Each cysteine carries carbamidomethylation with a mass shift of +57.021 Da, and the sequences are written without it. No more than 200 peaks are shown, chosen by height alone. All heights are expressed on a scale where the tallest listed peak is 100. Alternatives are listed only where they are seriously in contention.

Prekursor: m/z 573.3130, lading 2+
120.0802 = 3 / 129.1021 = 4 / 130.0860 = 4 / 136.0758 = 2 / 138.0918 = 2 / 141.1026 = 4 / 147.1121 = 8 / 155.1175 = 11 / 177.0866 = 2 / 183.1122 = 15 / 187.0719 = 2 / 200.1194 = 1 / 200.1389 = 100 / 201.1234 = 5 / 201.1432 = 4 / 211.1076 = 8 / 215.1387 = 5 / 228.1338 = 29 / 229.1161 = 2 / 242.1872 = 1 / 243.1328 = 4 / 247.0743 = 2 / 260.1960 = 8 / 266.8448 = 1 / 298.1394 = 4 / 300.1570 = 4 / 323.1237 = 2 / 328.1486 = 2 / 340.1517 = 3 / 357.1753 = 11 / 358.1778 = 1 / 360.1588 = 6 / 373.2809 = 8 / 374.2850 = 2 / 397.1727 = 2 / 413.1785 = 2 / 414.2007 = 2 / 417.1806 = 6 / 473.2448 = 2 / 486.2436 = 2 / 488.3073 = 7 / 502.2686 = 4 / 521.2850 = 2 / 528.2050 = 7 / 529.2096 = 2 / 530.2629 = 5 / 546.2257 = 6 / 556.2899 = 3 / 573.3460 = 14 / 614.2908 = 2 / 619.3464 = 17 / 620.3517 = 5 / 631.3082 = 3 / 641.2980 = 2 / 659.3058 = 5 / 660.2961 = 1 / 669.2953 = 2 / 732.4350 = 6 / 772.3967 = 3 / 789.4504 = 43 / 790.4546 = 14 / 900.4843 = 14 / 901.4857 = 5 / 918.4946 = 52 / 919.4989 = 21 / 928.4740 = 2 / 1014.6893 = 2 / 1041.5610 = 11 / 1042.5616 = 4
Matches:
  NLEGIMDILK [0.99]
Elemental formula: C50H88N12O16S; Monoisotopic mass: 1144.6162 Da; Explained intensity: 77%; Bond coverage: 8 of 9; From protein: Leucine-rich PPR motif-containing protein, mitochondrial (Lrpprc, G3GV47); Precursor neutral mass: 1144.611 Da
Labelled peaks: [(129.1021, "y1-H2O"), (130.0860, "y1-NH3"), (147.1121, "y1"), (187.0719, "int. EG"), (200.1389, "a2"), (201.1234, "int. DI-CO"), (201.1432, "a2 13C"), (211.1076, "b2-NH3"), (215.1387, "int. LE-CO"), (228.1338, "b2"), (229.1161, "int. DI"), (242.1872, "y2-H2O"), (243.1328, "int. LE"), (247.0743, "int. MD"), (260.1960, "y2"), (300.1570, "int. LEG"), (340.1517, "b3-NH3"), (357.1753, "b3"), (358.1778, "b3 13C"), (360.1588, "int. IMD"), (373.2809, "y3"), (374.2850, "y3 13C"), (397.1727, "b4-NH3"), (414.2007, "b4"), (417.1806, "int. GIMD"), (473.2448, "int. IMDI"), (488.3073, "y4"), (619.3464, "y5"), (620.3517, "y5 13C"), (641.2980, "b6-NH3"), (732.4350, "y6"), (789.4504, "y7"), (790.4546, "y7 13C"), (900.4843, "y8-H2O"), (901.4857, "y8-H2O 13C"), (918.4946, "y8"), (919.4989, "y8 13C")]

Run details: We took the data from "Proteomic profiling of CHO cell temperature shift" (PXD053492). This sample is of Cricetulus griseus origin. Peptides were produced with trypsin as the protease. For these measurements the instrument was Orbitrap Eclipse and fragmentation was done by HCD.